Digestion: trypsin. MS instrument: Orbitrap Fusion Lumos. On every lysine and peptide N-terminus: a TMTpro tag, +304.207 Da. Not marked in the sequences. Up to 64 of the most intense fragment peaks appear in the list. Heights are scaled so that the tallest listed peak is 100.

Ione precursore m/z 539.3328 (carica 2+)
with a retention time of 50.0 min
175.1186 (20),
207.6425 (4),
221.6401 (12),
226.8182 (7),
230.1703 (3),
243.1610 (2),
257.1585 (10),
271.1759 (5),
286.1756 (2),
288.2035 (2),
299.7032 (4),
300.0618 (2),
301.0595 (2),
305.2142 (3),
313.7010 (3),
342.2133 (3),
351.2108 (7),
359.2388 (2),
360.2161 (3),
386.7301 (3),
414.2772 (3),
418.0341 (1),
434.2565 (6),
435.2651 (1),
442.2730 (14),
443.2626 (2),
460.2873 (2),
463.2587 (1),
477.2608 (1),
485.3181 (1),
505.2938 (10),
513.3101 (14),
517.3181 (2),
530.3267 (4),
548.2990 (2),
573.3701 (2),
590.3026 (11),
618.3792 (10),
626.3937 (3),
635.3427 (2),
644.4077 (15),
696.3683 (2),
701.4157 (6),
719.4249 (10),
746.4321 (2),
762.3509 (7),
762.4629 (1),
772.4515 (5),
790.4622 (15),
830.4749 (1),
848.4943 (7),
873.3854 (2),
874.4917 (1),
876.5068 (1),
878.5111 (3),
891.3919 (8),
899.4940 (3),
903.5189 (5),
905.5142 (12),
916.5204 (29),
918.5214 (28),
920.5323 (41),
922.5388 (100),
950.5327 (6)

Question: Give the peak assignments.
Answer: y1 175.1186; y2 288.2035; y3 359.2388; y4 460.2873; y5 573.3701; y6 644.4077; b1 434.2565; b2 505.2938; b3 618.3792; b4 719.4249; b5 790.4622; y2-NH3 271.1759; y3-NH3 342.2133; y4-H2O 442.2730; y4-NH3 443.2626; y4-H2O^2 221.6401; y6-H2O 626.3937; y6-H2O^2 313.7010; b4-H2O 701.4157; b5-H2O 772.4515; a5 762.4629; precursor-H2O^2 530.3267; internal AIT 286.1756; cleaved tag 305.2142

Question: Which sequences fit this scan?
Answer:
1. EAITAIR - near certain

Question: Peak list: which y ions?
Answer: y1, y2, y3, y4, y5 and y6.

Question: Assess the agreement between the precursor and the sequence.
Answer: The expected m/z is 539.3330, making the error -0.4 ppm.